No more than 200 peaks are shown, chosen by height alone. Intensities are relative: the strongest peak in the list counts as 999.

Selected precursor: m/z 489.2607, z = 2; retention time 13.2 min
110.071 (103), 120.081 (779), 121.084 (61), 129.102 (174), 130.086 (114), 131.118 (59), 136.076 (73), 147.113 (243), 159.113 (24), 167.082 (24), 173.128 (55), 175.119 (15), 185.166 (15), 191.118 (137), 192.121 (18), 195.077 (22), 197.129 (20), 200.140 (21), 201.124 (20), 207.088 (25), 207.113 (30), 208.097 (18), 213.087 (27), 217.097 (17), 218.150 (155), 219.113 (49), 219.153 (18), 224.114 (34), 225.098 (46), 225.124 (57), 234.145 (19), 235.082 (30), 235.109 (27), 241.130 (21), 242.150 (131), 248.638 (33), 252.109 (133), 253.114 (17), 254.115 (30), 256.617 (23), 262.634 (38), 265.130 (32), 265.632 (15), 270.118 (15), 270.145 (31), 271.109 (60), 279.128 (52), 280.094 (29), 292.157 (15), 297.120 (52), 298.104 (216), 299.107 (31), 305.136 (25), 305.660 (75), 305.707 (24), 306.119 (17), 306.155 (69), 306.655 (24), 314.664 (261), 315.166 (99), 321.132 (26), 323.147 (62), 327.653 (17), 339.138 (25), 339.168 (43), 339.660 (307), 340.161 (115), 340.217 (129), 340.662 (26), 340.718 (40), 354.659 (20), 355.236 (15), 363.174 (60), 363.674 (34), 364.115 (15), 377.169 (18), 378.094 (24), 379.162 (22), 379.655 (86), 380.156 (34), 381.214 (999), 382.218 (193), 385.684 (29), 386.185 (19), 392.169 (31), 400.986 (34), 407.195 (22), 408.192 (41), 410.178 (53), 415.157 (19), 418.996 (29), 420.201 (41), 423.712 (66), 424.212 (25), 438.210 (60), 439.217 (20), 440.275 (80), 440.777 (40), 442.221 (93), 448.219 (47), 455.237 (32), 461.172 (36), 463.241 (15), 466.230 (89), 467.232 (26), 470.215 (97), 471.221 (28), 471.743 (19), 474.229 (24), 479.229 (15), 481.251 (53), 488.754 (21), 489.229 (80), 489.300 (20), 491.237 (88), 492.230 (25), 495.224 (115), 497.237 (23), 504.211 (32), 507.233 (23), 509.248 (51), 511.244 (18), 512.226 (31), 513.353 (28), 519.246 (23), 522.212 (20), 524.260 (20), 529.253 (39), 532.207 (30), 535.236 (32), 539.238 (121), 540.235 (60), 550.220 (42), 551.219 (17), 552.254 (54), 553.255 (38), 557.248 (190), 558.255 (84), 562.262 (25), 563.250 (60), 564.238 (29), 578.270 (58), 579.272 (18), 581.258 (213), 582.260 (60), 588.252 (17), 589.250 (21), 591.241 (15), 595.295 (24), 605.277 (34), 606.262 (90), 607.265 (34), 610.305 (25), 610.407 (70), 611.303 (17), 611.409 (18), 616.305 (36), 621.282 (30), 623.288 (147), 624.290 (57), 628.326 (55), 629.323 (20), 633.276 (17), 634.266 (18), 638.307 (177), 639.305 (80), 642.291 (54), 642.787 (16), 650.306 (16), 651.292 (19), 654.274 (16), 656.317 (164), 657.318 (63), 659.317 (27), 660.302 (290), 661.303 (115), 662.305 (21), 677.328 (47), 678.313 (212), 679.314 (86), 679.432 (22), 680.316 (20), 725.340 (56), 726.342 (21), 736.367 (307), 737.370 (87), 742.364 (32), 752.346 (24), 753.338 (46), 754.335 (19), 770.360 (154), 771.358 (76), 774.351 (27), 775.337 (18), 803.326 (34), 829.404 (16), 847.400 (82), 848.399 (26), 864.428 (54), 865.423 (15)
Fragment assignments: 129.102 y1-H2O | 130.086 y1-NH3 | 147.113 y1 | 225.124 b2-NH3 | 234.145 y2 | 242.150 b2 | 355.236 b3 | 408.192 y3 | 423.712 y7-H2O 2+ | 424.212 y7-H2O 2+ isotope | 495.224 y4 | 605.277 y5-H2O | 606.262 y5-NH3 | 607.265 y5-NH3 isotope | 623.288 y5 | 624.290 y5 isotope | 736.367 y6 | 737.370 y6 isotope | 847.400 y7-NH3 | 848.399 y7-NH3 isotope | 864.428 y7
Sequence: IQLQSC[+71.0371]SK
Confidence: low, 40%
Observed mass: 976.507 Da

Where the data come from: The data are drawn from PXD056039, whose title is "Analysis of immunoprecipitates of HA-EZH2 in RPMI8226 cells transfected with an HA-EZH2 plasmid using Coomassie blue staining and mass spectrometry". The biological source of the sample is Homo sapiens. Recorded for this sample: strain: RPMI8226; material: myeloma cell line immunoprecipitate; genotype: transfected with HA-EZH2 plasmid; treatment: anti-HA immunoprecipitation (bait HA-EZH2); extract: anti-HA immunoprecipitate, SDS-PAGE gel band, trypsin digest. The digest was prepared with trypsin. Acquisition: HCD on LTQ Orbitrap.